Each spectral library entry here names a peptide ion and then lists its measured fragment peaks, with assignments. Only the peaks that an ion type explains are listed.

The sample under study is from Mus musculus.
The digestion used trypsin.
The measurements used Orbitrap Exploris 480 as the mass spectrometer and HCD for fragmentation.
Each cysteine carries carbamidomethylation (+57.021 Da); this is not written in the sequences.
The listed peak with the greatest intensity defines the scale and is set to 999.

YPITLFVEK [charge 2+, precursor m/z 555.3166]
120.0809 586 imm F
129.1022 289 y1-H2O
130.0869 126 y1-NH3
136.0759 999 imm Y
147.1129 268 y1
183.1497 409 PI-CO internal
187.1442 61 IT-CO internal
211.1451 172 PI internal
215.1392 73 IT internal
233.1287 221 a2
258.1455 81 y2-H2O
261.1237 215 b2
261.1581 140 LF internal
276.1574 104 y2
375.2234 67 y3
461.2732 65 TLFV internal
464.7800 89 y8-H2O++
473.7843 768 y8++
522.2891 116 y4
635.3798 162 y5
736.4241 964 y6
849.5103 600 y7
946.5676 322 y8
Assignment confidence: 0.99

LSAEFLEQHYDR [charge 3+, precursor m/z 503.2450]
110.0714 42 imm H
120.0810 135 imm F
131.0815 30 SA-CO internal
136.0760 110 imm Y
159.0765 36 SA internal
173.1283 78 a2
175.1217 49 y1
201.0872 24 AE internal
201.1234 48 b2
348.1549 22 AEF internal
436.5342 146 y10+++
453.2063 46 y3
480.7293 27 y7++
554.2625 49 y8++
590.2702 52 y4
618.7871 23 y9++
645.2915 49 y10-H2O++
654.2985 999 y10++
697.8220 41 y11++
718.3170 43 y5
847.3629 65 y6
960.4564 40 y7
1107.5168 35 y8
Assignment confidence: 0.99

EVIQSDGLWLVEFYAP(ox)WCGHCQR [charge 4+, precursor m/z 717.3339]
120.0808 236 imm F
136.0757 180 imm Y
159.0917 448 imm W
175.1191 46 y1
185.1648 75 VI-CO internal
201.1233 181 a2
207.1137 44 YA-CO internal
213.1604 44 VI internal
229.1185 220 b2
235.1085 58 YA internal
242.1500 63 IQ internal
249.1243 61 EF-CO internal
272.1392 76 P(ox)W-CO internal
277.1190 93 EF internal
283.1450 81 FY-CO internal
300.1349 49 P(ox)W internal
311.1376 89 FY internal
342.2034 72 b3
376.1877 58 VEF internal
382.1762 50 FYA internal
422.1707 85 EFY-H2O internal
440.1830 97 EFY internal
463.2087 53 y3
502.2052 76 y7++
511.2177 69 EFYA internal
558.7267 999 y8++
594.2443 235 y9++
600.2701 46 y4
657.2885 130 y5
675.7783 134 y10++
711.3317 54 b7-H2O
712.3184 39 b7-NH3
729.3384 70 b7
749.3118 174 y11++
804.8280 41 y12-H2O++
805.3341 49 y12-H2O++ isotope
813.8336 161 y12++
817.3191 226 y6
824.4099 59 b8-H2O
842.4263 208 b8
863.3633 154 y13++
919.9076 44 y14++
920.4092 57 y14++ isotope
1003.3904 68 y7
1010.4951 61 b9-H2O
1028.5084 232 b9
1116.4460 872 y8
1141.5897 63 b10
1187.4934 139 y9
1350.5480 54 y10
Assignment confidence: 0.90

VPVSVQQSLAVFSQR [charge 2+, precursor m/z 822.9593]
120.0811 410 imm F
169.1340 381 a2
175.1191 290 y1
197.1288 610 b2
296.1960 239 b3
365.2193 308 b4-H2O
383.2290 348 b4
464.2855 201 b5-H2O
537.2813 330 y4
636.3407 245 y5
707.3860 342 y6
773.4229 528 y14++
814.4465 252 parent-NH3++
820.4615 232 y7
907.5018 640 y8
1035.5576 545 y9
1163.6182 999 y10
1262.6758 298 y11
1349.7218 898 y12
1448.8013 220 y13
Assignment confidence: 0.99